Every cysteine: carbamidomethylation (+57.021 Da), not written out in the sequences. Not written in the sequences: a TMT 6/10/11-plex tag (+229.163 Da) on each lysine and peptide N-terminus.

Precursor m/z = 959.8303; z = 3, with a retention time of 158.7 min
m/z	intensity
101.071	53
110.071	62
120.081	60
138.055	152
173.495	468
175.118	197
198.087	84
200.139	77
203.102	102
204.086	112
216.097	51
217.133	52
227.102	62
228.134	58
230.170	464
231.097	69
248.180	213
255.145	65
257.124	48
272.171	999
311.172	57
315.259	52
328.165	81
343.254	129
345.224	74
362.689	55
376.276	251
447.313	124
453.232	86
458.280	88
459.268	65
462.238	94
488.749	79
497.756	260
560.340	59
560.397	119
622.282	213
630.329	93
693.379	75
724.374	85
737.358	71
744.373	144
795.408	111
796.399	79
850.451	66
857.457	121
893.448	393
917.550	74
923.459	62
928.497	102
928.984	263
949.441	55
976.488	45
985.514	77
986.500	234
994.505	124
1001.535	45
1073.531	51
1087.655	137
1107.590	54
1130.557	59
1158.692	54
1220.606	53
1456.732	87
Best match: unassigned

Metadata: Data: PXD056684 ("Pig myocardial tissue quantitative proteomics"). The sample material stems from Sus scrofa domesticus. Sample details: strain: Large White; material: myocardial tissue. The proteins underwent trypsin digestion. The mass spectrometer used was Orbitrap Fusion, with HCD as the fragmentation method.